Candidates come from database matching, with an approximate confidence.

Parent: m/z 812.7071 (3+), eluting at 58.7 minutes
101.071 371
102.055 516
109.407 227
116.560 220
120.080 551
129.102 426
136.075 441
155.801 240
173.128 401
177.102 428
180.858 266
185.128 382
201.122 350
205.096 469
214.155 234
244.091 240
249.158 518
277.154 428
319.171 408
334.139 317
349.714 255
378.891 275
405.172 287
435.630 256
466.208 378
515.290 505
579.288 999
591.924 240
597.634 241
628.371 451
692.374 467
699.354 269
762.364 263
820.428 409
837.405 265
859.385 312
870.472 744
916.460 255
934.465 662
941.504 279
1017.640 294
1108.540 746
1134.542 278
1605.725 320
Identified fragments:
- y3 +GSR, 319.171
- y4 +M[Oxidation], 466.208
- y5 +L, 579.288
- y6 +I, 692.374
- y7 +Q, 820.428
- y8 +N, 934.465
- y10 +EA, 1134.542
- b8, 859.385
- y5-CH4SO, 515.290
- y6-CH4SO, 628.371
- y8-CH4SO, 870.472
- y8-H2O, 916.460
- y9-CH4SO, 941.504
- y15-NH3++, 837.405
- a2, 101.071
- imm E, 102.055
Plausible peptides: {"AGESIC[Carbamidomethyl]QLAEDQEANQILM[Oxidation]GSR": "90%"}
Formula: C97H162N30O39S2 | Share of listed intensity explained: 43% | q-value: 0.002 | Protein match: Universal stress protein A-like protein (LOC116304095, A0A6P8ITR2) | Residues: 100-121 | Observed mass: 2435.099 Da | Order taken from the database: A1-L8, A9-Q12, E13-A14, G20-R22

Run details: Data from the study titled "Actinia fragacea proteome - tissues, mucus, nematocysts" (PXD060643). The sample is from Actinia fragacea. Recorded for this sample: extract: SDT buffer protein extract, trypsin digest. The peptides come from proteins digested with trypsin. Measurements were performed with Q Exactive HF as the instrument.